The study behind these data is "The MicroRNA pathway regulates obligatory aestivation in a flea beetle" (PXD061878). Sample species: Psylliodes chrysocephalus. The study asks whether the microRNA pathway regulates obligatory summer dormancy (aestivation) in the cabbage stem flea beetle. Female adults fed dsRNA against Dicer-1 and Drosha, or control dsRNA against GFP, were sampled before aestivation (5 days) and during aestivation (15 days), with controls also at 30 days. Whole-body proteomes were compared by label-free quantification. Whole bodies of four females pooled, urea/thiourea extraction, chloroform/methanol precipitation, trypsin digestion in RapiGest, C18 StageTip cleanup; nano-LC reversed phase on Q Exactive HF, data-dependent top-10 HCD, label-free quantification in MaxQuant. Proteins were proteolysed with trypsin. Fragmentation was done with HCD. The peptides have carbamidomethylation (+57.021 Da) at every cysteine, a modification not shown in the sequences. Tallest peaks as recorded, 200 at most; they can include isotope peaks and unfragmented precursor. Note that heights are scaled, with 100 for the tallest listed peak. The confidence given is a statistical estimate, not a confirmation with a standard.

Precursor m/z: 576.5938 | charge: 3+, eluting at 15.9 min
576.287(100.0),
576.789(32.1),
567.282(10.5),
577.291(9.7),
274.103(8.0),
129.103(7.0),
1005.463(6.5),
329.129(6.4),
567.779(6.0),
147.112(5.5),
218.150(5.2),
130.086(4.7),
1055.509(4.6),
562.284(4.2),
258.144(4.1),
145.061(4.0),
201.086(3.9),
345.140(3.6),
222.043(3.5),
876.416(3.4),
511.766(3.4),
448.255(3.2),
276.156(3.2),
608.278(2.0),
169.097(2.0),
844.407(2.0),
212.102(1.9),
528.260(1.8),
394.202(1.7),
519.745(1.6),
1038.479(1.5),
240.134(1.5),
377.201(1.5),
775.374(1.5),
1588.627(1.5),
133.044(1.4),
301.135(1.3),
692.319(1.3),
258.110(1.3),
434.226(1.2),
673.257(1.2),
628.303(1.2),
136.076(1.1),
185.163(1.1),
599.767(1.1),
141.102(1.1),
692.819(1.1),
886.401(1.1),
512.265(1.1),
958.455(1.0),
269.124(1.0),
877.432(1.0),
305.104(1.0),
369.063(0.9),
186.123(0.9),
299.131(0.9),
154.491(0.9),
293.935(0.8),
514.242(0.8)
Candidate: SGEAPACPNGPQGATDAK
P(correct): 99%
Elemental formula: C69H110N22O28S; Calculated mass: 1726.7581 Da; Mass error: +0.9 ppm; Share of listed intensity explained: 29%; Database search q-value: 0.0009; Source protein: Protein quiver (PSYICH_LOCUS7577, A0A9P0CNE8); Protein positions: 78-95; Species: Psylliodes chrysocephalus; Observed mass: 1726.760 Da; Order not fixed by the main ion series: S1-G2, P5-A6, P11-Q12, G13-A14, T15-D16
Fragment assignments:
y1: 147.112
y2: 218.150
y4: 434.226
y6: 562.284
y8^2: 394.202
y9: 844.407
y10: 958.455
y11: 1055.509
y11^2: 528.260
y12^2: 608.278
y14^2: 692.319
b2: 145.061
b3: 274.103
b4: 345.140
b7: 673.257
y1-H2O: 129.103
y1-NH3: 130.086
y11-NH3: 1038.479
y11-NH3^2: 519.745
y12-NH3^2: 599.767
internal AP-CO: 141.102
internal AP: 169.097
internal EA: 201.086
internal PN: 212.102
internal APA: 240.134
internal GEA: 258.110
internal PNG: 269.124
internal PAC: 329.129
C(cam) immonium: 133.044
y14^2 iso1: 692.819